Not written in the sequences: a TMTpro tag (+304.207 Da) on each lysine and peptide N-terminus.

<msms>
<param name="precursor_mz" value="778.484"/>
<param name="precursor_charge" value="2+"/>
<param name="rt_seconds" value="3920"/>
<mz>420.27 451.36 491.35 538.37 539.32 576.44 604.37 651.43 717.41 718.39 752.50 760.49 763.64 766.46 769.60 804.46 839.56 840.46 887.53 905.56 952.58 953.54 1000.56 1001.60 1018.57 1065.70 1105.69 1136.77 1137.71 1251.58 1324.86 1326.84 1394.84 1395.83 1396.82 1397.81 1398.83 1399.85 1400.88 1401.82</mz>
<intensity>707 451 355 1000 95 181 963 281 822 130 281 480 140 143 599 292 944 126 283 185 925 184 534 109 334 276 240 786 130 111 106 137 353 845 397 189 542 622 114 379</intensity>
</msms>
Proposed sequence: DAIISTISK
Certainty: 0.99
Mods: only the fixed ones
Chemical formula: C57[13C]14H124N12[15N]4O21
Bond coverage: 8 of 8
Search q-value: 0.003
Species: Drosophila melanogaster
Precursor neutral mass: 1554.953 Da
Order not shown by the fragments: none
Assignments: b1 = 420.27, y1 = 451.36, b2 = 491.35, y2 = 538.37, y2 isotope = 539.32, a3 = 576.44, b3 = 604.37, y3 = 651.43, b4 = 717.41, b4 isotope = 718.39, y4 = 752.50, precursor-H2O++ = 769.60, b5 = 804.46, y5 = 839.56, y5 isotope = 840.46, b6-H2O = 887.53, b6 = 905.56, y6 = 952.58, y6 isotope = 953.54, b7 = 1018.57, y7 = 1065.70, b8 = 1105.69, y8 = 1136.77, y8 isotope = 1137.71

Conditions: Taxonomy: Drosophila melanogaster. The study maps proteins in proximity to the receptor tyrosine kinase Alk in the Drosophila larval brain by in vivo proximity labelling with BirA*, TurboID and miniTurbo fused to endogenous Alk via CRISPR/Cas9 knock-in. Biotinylated proteins were enriched on streptavidin and quantified by multiplexed TMTpro LC-MS/MS against control brains. The sample: material: larval brain; extract: streptavidin pull-down of biotinylated proteins. Digested with trypsin. The spectra come from Orbitrap Fusion Lumos, and fragmentation was by CID. MS2 resolution: low (0.5 m/z tolerance).